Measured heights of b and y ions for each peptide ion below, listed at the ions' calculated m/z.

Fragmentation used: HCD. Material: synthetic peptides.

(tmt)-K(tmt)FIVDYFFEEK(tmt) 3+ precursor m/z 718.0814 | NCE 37
531.342[1000] b5++
612.873[290] b6++
781.429[260] y4
424.294[230] b3++
634.361[210] y3
376.276[170] y1
505.318[170] y2
686.407[170] b7++
367.752[160] b2++
928.498[120] y5
1061.676[110] b5
1091.561[110] y6
473.828[100] b4++
1206.588[60] y7
1305.656[50] y8
294.218[40] b1++
587.428[40] b1
759.942[40] b8++
824.463[40] b9++
1224.739[40] b6
734.497[30] b2
847.581[30] b3
946.649[30] b4
888.984[20] b10++
1371.808[20] b7
1565.809[10] y10

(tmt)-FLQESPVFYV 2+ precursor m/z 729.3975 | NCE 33
1030.577[1000] b7
834.456[860] b5
1177.646[590] b8
281.150[530] y2
747.424[290] b4
618.381[130] b3
490.323[120] b2
931.509[70] b6
428.218[60] y3

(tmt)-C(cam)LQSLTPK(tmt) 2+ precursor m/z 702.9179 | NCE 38
473.328[1000] y2
390.201[460] b1
718.376[250] b4
631.344[230] b3
376.276[200] y1
503.285[190] b2
932.507[190] b6
574.376[180] y3
831.460[180] b5
774.492[110] y5
687.460[60] y4
902.551[40] y6
1015.635[40] y7

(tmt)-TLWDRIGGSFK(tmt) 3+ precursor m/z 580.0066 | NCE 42
724.419[1000] y5
376.276[750] y1
444.302[710] b2
497.306[670] y7++
745.408[600] b4
331.218[540] b1
837.503[400] y6
523.344[340] y2
630.381[310] b3
667.398[300] y4
451.258[240] b5++
704.401[210] y10++
610.376[170] y3
647.859[160] y9++
554.819[60] y8++
608.338[60] b9++
536.311[40] b7++
681.872[40] b10++
564.822[30] b8++

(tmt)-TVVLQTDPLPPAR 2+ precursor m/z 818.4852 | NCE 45
650.398[1000] y6
331.218[750] b1
430.286[720] b2
529.355[590] b3
440.262[550] y4
175.119[380] y1
642.439[240] b4
343.209[110] y3
986.572[90] b7
770.497[80] b5
553.346[40] y5
246.156[30] y2
871.545[10] b6
1206.684[10] y11

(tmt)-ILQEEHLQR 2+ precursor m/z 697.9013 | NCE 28
1052.548[1000] y8
343.254[800] b1
553.320[770] y4
175.119[640] y1
713.440[550] b4
842.482[520] b5
682.363[500] y5
490.274[430] b6++
610.845[410] b8++
939.464[380] y7
456.338[320] b2
584.397[280] b3
1220.684[280] b8
979.541[250] b6
546.816[230] b7++
416.262[160] y3
1092.625[140] b7
303.178[120] y2

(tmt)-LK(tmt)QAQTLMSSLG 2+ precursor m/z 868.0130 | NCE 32
621.403[1000] b7++
686.923[910] b8++
730.439[730] b9++
564.861[580] b6++
773.955[570] b10++
830.497[190] b11++
1027.666[60] b5
1241.798[60] b7
189.123[50] y2
1128.714[50] b6
343.254[40] b1
700.512[40] b2
828.571[40] b3
899.608[40] b4
1372.839[40] b8
276.155[20] y3
363.187[20] y4
494.228[10] y5
1392.772[10] y11

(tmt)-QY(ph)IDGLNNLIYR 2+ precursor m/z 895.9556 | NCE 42
962.542[1000] y8
175.119[820] y1
358.229[700] b1
829.369[460] b4
886.391[410] b5
601.258[400] b2
338.182[320] y2
999.475[240] b6
714.343[190] b3
451.266[150] y3
564.350[150] y4
1227.561[140] b8
1077.569[120] y9
678.393[110] y5
792.436[110] y6
1113.518[110] b7
1190.653[70] y10
905.520[60] y7
1433.682[50] y11

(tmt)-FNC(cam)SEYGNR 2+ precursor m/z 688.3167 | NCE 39
867.387[1000] b5
509.247[830] y4
175.119[780] y1
377.239[450] b1
999.395[350] y8
491.282[310] b2
738.344[270] b4
651.312[260] b3
725.321[190] y6
346.183[180] y3
1030.450[180] b6
1087.472[180] b7
885.352[160] y7
638.289[100] y5
289.162[70] y2

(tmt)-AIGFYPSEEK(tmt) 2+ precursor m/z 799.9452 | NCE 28
818.446[1000] y5
301.207[667] b1
414.291[667] b2
781.445[667] b5
618.381[333] b4
1185.599[333] y8

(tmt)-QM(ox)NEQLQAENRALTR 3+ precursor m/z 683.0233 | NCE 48
175.119[1000] y1
358.229[740] b1
460.288[270] y4
365.720[210] y6++
276.167[160] y2
389.251[120] y3
505.264[80] b2
619.307[70] b3
748.350[50] b4
650.360[40] y11++
465.759[30] y8++
730.432[30] y6
771.903[30] y13++
308.698[20] y5++
529.789[20] y9++
586.331[20] y10++
876.408[20] b5
886.452[20] b13++
930.512[10] y8

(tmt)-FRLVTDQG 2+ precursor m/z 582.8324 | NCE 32
481.287[1000] b6++
545.316[140] b7++
961.567[40] b6
204.098[20] y2
373.250[20] b4++
423.774[20] b5++
420.173[10] y4
533.340[10] b2
745.492[10] b4
788.426[10] y7
846.540[10] b5

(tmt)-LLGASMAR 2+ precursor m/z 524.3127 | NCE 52
175.119[1000] y1
343.254[520] b1
513.360[520] b3
584.397[350] b4
456.338[250] b2
671.429[200] b5
246.156[120] y2
592.287[90] y6
377.197[70] y3
705.371[70] y7